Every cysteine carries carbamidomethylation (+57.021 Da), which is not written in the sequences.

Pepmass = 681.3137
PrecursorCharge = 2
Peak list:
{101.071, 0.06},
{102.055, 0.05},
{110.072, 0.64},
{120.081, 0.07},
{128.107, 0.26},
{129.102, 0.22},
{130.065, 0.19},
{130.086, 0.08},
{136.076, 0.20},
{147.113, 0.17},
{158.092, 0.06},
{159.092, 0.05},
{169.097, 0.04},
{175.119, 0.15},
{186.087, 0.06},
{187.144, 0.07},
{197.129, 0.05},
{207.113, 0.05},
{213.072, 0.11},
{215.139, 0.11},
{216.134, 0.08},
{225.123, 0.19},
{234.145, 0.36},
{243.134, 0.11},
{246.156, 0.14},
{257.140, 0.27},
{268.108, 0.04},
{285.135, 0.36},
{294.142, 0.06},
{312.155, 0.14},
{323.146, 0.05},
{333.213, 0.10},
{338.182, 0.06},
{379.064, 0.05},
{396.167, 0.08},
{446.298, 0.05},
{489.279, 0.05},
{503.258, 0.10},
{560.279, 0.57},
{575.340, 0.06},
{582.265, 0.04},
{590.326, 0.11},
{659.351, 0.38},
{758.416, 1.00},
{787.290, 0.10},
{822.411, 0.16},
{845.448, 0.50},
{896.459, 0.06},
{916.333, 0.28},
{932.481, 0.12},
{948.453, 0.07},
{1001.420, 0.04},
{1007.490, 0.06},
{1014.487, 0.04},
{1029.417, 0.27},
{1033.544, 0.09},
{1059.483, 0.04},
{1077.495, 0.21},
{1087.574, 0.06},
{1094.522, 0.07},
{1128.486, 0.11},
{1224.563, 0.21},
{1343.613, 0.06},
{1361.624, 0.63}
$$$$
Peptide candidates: {"HFEEEDELVSK": "99%"}
PTMs: none
Error: -1.3 ppm
Explained intensity: 44%
Cleavages seen: 8 of 10
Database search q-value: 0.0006
Precursor neutral mass: 1360.613 Da
Peaks accounted for:
imm. H	110.072
precursor	1361.624
b2	285.135
y2	234.145
b7	916.333
b8	1029.417
a2	257.140
y1-H2O	129.102
y10	1224.563
y9	1077.495
y1	147.113
b9	1128.486
b6	787.290
y3	333.213
b3-H2O	396.167
y1-NH3	130.086
y2-H2O	216.134
imm. F	120.081
y8	948.453
y5	575.340
imm. E	102.055
y4	446.298
y9-H2O	1059.483
a8	1001.420

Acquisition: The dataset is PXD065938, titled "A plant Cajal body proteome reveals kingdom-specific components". The sample is from Nicotiana benthamiana. Sample details: material: leaf; extract: streptavidin-enriched biotinylated proteins; treatment: biotin labelling; method: Q Exactive HF, top7; pooled peak list. Peptides were produced with trypsin as the protease. These are deconvoluted peaks, so an ion of higher charge, the precursor included, can appear at its 1+ m/z.